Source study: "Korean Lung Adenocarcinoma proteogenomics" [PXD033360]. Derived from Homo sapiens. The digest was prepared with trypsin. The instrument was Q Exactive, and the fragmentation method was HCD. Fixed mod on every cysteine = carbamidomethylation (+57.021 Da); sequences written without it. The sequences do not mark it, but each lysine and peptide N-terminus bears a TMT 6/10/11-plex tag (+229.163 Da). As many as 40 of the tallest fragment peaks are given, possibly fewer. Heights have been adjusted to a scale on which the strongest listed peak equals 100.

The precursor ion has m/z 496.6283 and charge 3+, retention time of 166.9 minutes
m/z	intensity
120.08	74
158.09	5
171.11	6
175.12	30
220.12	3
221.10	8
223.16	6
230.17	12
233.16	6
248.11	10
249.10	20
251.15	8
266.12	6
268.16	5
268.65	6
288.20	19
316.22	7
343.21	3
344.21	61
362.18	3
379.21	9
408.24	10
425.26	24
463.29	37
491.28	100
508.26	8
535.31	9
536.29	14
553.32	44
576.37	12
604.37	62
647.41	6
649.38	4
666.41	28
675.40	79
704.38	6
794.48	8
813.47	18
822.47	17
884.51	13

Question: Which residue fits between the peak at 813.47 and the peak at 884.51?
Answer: Peak-to-peak difference 71.04; matches alanine (A), residue mass 71.04.

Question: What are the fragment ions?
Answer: b2 at 491.28, b4 at 675.40, imm. F at 120.08, b3 at 604.37, b1 at 344.21, y4 at 553.32, a2 at 463.29, y1 at 175.12, y5 at 666.41, y3 at 425.26, y2 at 288.20, y6 at 813.47, b5 at 822.47, y4-NH3 at 536.29, y7 at 884.51, whole tag at 230.17, a3 at 576.37, y3-NH3 at 408.24, y4-H2O at 535.31, internal IQH at 379.21, internal HL at 251.15, a5 at 794.48, a1 at 316.22, internal HL-CO at 223.16, a4 at 647.41, y4-NH3²⁺ at 268.65, internal QH at 266.12, y1-NH3 at 158.09, y5-NH3 at 649.38

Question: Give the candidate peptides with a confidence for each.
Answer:
- NFLAFIQHLR (prob. 0.99)

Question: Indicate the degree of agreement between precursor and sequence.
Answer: The error is +1.3 ppm, given a calculated m/z of 496.6277.

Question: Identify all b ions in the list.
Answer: b1, b2, b3, b4 and b5.

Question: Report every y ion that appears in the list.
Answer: y1, y2, y3, y4, y5, y6 and y7.